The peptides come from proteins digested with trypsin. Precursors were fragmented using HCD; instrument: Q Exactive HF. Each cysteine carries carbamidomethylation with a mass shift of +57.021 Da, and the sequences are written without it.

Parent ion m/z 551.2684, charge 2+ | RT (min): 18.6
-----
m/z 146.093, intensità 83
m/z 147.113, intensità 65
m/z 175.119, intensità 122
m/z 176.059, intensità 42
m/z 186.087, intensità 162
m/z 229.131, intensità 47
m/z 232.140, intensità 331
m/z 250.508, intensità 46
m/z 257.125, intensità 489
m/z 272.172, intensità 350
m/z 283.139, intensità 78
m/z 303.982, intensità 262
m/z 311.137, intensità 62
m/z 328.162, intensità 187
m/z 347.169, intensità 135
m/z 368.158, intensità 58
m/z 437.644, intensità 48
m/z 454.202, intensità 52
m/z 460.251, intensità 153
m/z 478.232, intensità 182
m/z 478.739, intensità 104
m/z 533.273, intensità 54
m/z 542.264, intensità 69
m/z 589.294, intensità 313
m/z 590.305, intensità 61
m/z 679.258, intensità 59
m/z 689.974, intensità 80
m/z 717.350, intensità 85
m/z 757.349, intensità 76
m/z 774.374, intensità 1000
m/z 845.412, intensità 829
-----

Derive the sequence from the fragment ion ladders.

With m/z 551.2684 and charge 2+, the precursor has a neutral mass of 1100.522 Da.

Reading the y ions from the C-terminus, with water plus a proton (19.018) as the start:
y1 175.119: +156.101 = R
y2 232.140: +57.021 = G
y3 347.169: +115.029 = D
y4 460.251: +113.082 = L/I
y5 589.294: +129.043 = E
y6 717.350: +128.056 = Q
y7 774.374: +57.024 = G
y8 845.412: +71.038 = A
Difference between MH+ and the last y ion: 256.12 = perhaps Q + Q

The b ladder begins at 1.007 (a proton) and is read from the N-terminus:
b(n) 257.125: +256.118 = perhaps Q + Q
b(n) 328.162: +71.037 = A

Combined: [256.118 Da]AGQELDGR. These steps give only the mass of each gap. L = Leu or Ile.

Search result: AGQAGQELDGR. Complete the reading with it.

Gap 256.118 -> AGQ (256.117)
Total: 1100.521 Da calculated, 1100.522 Da from the precursor.

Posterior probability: 0.99
Interpreted peaks:
y7	774.37
y8	845.41
b3	257.13
y2	232.14
y5	589.29
b4	328.16
y9-H2O^2	478.23
internal-GQ	186.09
y4	460.25
y3	347.17
y1	175.12
y6	717.35
y7-NH3	757.35
precursor-H2O^2	542.26
b4-NH3	311.14
b5-NH3	368.16
a3	229.13